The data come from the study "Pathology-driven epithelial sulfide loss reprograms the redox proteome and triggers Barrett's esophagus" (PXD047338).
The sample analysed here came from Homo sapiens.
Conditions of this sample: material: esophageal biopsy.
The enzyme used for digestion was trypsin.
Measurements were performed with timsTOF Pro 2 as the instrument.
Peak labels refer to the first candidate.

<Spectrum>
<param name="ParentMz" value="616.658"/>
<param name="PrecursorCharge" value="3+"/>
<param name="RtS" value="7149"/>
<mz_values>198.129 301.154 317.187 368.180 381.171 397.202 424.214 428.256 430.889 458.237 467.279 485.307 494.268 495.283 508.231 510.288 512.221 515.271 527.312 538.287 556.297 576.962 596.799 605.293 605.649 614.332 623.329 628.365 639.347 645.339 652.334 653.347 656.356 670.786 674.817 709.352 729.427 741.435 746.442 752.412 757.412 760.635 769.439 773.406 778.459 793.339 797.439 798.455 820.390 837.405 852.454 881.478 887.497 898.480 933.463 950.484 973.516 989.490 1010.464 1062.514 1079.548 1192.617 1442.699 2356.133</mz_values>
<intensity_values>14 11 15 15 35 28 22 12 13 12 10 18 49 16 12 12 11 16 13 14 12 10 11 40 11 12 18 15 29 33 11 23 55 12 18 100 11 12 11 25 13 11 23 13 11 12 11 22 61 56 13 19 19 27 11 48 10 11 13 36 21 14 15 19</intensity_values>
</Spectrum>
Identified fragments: 381.171 (y3), 494.268 (y4), 709.352 (y6), 837.405 (y7), 950.484 (y8), 1079.548 (y9), 1192.617 (y10), 596.799 (y10++), 527.312 (b5), 656.356 (b6), 769.439 (b7), 898.480 (b8), 605.293 (y5-NH3), 820.390 (y7-NH3), 933.463 (y8-NH3), 1062.514 (y9-NH3), 652.334 (y11-H2O++), 397.202 (b4-NH3), 510.288 (b5-NH3), 752.412 (b7-NH3), 628.365 (a6)
Candidate peptides:
1. TLQALEIELQSQLAM[Dioxidation]K - low, 40%
2. other - low, 60%